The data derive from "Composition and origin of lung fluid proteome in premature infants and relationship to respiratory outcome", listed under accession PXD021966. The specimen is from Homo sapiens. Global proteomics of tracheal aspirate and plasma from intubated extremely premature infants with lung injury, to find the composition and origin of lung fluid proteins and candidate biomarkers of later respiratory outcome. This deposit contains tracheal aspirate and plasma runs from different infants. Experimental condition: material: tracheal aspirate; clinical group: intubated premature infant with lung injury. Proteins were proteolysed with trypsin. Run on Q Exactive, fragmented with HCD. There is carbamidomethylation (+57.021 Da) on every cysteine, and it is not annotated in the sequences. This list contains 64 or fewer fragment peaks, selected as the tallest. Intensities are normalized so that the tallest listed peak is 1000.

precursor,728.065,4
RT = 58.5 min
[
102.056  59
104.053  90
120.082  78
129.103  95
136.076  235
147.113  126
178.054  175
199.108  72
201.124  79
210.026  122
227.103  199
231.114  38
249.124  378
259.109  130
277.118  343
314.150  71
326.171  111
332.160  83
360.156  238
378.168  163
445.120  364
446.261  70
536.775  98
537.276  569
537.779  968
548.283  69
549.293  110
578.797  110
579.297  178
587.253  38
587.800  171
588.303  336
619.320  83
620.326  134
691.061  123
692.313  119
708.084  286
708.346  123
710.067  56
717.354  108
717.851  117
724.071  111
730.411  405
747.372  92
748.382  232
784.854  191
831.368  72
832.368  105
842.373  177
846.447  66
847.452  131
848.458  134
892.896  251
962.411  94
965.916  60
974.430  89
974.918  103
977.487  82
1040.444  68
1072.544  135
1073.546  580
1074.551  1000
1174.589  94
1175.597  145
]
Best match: GKEQCVEMYTDGQWNDRNCLYSR
Conf.: strong, 90%
Mods: only the fixed ones; Formula: C120H181N37O42S3; Calculated monoisotopic mass: 2908.2327 Da; Explained intensity: 13%; Bond coverage: 6 of 22; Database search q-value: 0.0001; Measured neutral mass: 2908.231 Da; Order not fixed by the main ion series: G1-E7, G12-Q13, W14-R23
Ion assignments:
[
102.056  59 (Imm-E)
104.053  90 (Imm-M)
120.082  78 (none)
129.103  95 (none)
136.076  235 (Imm-Y)
147.113  126 (none)
178.054  175 (none)
199.108  72 (none)
201.124  79 (none)
210.026  122 (none)
227.103  199 (none)
231.114  38 (none)
249.124  378 (none)
259.109  130 (none)
277.118  343 (none)
314.150  71 (none)
326.171  111 (none)
332.160  83 (none)
360.156  238 (none)
378.168  163 (none)
445.120  364 (none)
446.261  70 (none)
536.775  98 (none)
537.276  569 (none)
537.779  968 (none)
548.283  69 (none)
549.293  110 (none)
578.797  110 (none)
579.297  178 (none)
587.253  38 (none)
587.800  171 (none)
588.303  336 (none)
619.320  83 (none)
620.326  134 (none)
691.061  123 (none)
692.313  119 (y10^2+)
708.084  286 (none)
708.346  123 (none)
710.067  56 (none)
717.354  108 (none)
717.851  117 (none)
724.071  111 (none)
730.411  405 (none)
747.372  92 (none)
748.382  232 (none)
784.854  191 (y12^2+)
831.368  72 (b7)
832.368  105 (none)
842.373  177 (y13^2+)
846.447  66 (none)
847.452  131 (none)
848.458  134 (none)
892.896  251 (y14^2+)
962.411  94 (b8)
965.916  60 (y15-NH3^2+)
974.430  89 (y15^2+)
974.918  103 (none)
977.487  82 (none)
1040.444  68 (b17-H2O^2+)
1072.544  135 (none)
1073.546  580 (none)
1074.551  1000 (none)
1174.589  94 (none)
1175.597  145 (none)
]